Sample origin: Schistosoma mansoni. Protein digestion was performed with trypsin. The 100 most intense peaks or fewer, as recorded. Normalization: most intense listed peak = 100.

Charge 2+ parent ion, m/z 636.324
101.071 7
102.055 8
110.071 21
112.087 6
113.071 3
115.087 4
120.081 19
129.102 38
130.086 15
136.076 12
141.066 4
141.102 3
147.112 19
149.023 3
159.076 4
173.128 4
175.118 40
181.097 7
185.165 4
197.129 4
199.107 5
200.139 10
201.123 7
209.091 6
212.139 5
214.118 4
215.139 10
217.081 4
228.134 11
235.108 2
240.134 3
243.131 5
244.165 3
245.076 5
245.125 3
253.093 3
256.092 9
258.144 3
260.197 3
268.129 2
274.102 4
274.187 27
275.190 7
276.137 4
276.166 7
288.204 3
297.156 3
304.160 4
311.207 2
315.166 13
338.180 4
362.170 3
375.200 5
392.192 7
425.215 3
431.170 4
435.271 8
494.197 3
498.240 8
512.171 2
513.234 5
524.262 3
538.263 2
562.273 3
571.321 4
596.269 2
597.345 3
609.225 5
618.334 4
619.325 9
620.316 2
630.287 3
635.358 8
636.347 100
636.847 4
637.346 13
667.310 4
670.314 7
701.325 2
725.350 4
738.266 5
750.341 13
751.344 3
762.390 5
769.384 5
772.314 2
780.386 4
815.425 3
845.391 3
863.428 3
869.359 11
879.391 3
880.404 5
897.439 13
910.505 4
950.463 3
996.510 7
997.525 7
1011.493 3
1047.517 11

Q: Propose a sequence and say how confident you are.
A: M[Oxidation]KVQVSSSSFR (99%)

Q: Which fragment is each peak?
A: 175.118 y1 +R, 670.314 y6, 769.384 y7 +V, 897.439 y8 +Q, 996.510 y9 +V, 276.137 b2 +M[Oxidation]K, 863.428 b8, 950.463 b9 +S, 392.192 y3-NH3, 212.139 b2-CH4SO, 311.207 b3-CH4SO, 101.071 imm(Q), 112.087 imm(R-NH3), 120.081 imm(F)

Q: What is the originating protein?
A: Uncharacterized protein (A0AA82N862), residues 1 to 11; the same sequence is also encoded elsewhere (other genes: 1).

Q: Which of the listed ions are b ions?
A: b2, b8 and b9.

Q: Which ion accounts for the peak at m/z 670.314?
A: The ion y6 accounts for m/z 670.314: the last 6 residues (SSSSFR), charge 1+.